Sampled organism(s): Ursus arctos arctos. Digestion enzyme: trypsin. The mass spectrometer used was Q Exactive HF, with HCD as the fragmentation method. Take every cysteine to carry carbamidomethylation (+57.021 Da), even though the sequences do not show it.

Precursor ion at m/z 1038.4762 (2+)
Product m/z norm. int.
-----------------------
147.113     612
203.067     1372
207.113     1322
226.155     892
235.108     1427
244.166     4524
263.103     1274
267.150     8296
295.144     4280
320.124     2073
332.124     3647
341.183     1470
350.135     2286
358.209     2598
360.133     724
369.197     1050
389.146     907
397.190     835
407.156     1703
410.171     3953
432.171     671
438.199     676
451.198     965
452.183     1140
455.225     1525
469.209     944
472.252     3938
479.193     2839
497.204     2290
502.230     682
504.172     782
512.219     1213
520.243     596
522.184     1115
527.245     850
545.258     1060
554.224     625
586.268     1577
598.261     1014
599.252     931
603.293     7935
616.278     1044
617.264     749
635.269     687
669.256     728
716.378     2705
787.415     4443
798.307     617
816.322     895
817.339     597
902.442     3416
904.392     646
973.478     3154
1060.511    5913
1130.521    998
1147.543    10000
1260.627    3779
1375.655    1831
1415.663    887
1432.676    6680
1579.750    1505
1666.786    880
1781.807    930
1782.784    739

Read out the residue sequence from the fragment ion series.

Precursor neutral mass is 2074.938 Da (m/z 1038.4762, charge state 2+).

y series | from C-terminus | start H2O + H+ (19.018):
y1 147.113: +128.095 = K
y2 244.166: +97.053 = P
y3 358.209: +114.043 = N
y4 472.252: +114.043 = N
y5 603.293: +131.041 = M
y6 716.378: +113.085 = L/I
y7 787.415: +71.037 = A
y8 902.442: +115.027 = D
y9 973.478: +71.036 = A
y10 1060.511: +87.033 = S
y11 1147.543: +87.032 = S
y12 1260.627: +113.084 = L/I
y13 1375.655: +115.028 = D
y14 1432.676: +57.021 = G
y15 1579.750: +147.074 = F
y16 1666.786: +87.036 = S
y17 1781.807: +115.021 = D
MH+ exceeds the last y ion by 294.14, corresponding to maybe F + F

Reading from the N-terminal end, the b series starts at a proton (1.007):
b2 295.144: +294.137 = maybe F + F
b3 410.171: +115.027 = D
b4 497.204: +87.033 = S
b(n) 816.322: +319.118 = a gap, left open

What the steps support is {294.137}DSFGDLSSADALMNNPK; they leave the rest open. Each L may be isoleucine.

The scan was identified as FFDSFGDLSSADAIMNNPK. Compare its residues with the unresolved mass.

294.137 = FF (calculated 294.137)
Its calculated mass is 2074.931 Da, and the precursor gives 2074.938.

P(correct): 0.99
Peak labels: 147.113: y1; 244.166: y2; 358.209: y3; 472.252: y4; 603.293: y5; 716.378: y6; 787.415: y7; 902.442: y8; 973.478: y9; 1060.511: y10; 1147.543: y11; 1260.627: y12; 1375.655: y13; 1432.676: y14; 1579.750: y15; 1666.786: y16; 1781.807: y17; 295.144: b2; 410.171: b3; 497.204: b4; 816.322: b7; 226.155: y2-H2O; 341.183: y3-NH3; 455.225: y4-NH3; 586.268: y5-NH3; 1130.521: y11-NH3; 479.193: b4-H2O; 798.307: b7-H2O; 267.150: a2; 469.209: a4; 203.067: int(DS); 207.113: int(SF-CO); 235.108: int(SF); 263.103: int(FD); 320.124: int(FGD); 332.124: int(FDS-H2O); 350.135: int(FDS); 360.133: int(MNN); 407.156: int(DSFG)